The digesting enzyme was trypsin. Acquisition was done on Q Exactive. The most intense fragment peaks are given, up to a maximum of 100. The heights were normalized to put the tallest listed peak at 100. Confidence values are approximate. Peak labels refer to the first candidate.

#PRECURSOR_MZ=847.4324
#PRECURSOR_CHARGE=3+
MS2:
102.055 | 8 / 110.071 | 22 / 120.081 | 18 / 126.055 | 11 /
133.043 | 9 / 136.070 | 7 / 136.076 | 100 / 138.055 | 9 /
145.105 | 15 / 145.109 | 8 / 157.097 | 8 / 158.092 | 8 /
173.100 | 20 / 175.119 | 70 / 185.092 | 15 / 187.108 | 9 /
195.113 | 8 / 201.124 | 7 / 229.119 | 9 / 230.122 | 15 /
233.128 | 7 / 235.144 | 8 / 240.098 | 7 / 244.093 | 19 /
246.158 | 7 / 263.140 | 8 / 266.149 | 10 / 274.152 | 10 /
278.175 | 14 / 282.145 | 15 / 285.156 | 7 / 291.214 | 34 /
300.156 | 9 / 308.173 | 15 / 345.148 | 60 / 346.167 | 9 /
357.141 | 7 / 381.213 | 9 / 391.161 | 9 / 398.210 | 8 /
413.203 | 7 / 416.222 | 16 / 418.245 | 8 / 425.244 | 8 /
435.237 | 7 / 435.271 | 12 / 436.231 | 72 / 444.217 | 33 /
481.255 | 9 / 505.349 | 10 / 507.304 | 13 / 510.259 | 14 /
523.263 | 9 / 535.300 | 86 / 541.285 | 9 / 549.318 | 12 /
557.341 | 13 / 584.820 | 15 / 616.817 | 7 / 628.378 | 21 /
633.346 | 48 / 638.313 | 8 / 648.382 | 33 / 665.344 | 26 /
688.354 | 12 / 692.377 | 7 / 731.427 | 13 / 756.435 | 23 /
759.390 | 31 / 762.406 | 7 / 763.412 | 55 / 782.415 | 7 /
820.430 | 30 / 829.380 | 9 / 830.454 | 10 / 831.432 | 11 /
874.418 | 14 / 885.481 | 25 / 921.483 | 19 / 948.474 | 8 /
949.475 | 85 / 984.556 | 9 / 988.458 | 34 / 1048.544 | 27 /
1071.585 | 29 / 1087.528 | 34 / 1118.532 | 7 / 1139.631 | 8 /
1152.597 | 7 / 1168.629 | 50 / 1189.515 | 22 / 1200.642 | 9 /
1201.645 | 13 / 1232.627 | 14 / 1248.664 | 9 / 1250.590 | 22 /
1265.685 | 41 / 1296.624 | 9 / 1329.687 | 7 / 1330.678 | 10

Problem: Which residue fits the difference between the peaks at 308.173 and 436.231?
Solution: Here the gap is 128.058, a match for glutamine (Q) with its residue mass of 128.059.

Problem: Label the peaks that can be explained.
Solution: 175.119: y1 +R, 435.237: y3 +LM(ox), 692.377: y6 +ASV, 1232.627: y11, 616.817: y11(2+), 1329.687: y12 +P, 665.344: y12(2+), 308.173: b1 +(itraq4)-Y, 436.231: b2 +Q, 535.300: b3 +V, 648.382: b4 +L, 763.412: b5 +D, 820.430: b6 +G, 949.475: b7 +E, 1048.544: b8 +V, 158.092: y1-17, 557.341: y5-64, 628.378: y6-64, 756.435: y7-64, 885.481: y8-64, 1071.585: y10-64, 1168.629: y11-64, 584.820: y11-64(2+), 1265.685: y12-64, 633.346: y12-64(2+), 507.304: a3, 921.483: a7, 282.145: int(PPS), 381.213: int(PPSV), 413.203: int(PSVE), 510.259: int(PPSVE), 638.313: int(PPSVEQ), 102.055: E immonium, 136.076: Y immonium, 145.109: tag ion

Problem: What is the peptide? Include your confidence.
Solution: {"(itraq4)-YQVLDGEVYPPSVEQASVLM(ox)R": "99%"}

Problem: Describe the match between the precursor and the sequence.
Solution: Theoretical m/z 847.4323; mass error +0.1 ppm.

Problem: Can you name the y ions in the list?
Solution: y1, y3, y6, y11 and y12.

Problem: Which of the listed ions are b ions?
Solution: b1, b2, b3, b4, b5, b6, b7 and b8.